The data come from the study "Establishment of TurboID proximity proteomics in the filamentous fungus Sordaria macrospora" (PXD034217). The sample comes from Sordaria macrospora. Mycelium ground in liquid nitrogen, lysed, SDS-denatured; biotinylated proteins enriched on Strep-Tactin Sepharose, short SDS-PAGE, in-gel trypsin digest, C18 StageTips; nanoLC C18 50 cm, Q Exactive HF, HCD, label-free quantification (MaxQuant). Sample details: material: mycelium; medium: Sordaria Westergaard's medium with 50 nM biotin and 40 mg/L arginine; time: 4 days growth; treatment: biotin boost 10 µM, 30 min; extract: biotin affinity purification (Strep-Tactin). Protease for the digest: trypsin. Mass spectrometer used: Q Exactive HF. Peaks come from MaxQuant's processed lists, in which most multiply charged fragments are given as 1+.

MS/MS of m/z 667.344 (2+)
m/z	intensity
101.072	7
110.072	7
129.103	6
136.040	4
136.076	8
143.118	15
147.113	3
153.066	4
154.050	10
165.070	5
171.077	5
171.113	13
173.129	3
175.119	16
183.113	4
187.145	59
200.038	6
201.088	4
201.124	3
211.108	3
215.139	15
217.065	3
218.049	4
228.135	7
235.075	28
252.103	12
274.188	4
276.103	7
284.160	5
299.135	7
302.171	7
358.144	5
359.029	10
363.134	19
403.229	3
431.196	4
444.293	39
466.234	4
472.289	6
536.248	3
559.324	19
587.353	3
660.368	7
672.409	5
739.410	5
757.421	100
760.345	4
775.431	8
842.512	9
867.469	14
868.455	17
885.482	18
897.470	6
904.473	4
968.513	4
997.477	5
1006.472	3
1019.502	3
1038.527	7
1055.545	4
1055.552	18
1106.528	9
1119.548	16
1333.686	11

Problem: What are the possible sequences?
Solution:
- LNSDESTALVER (0.90)

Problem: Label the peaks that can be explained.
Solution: 175.119 [y1]; 211.108 [b2-17]; 228.135 [b2]; 403.229 [y3]; 587.353 [y5]; 757.421 [y7-18]; 775.431 [y7]; 904.473 [y8]; 1019.502 [y9]; 1106.528 [y10]

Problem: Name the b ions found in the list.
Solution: b2.

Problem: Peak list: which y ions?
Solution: y1, y3, y5, y7, y8, y9 and y10.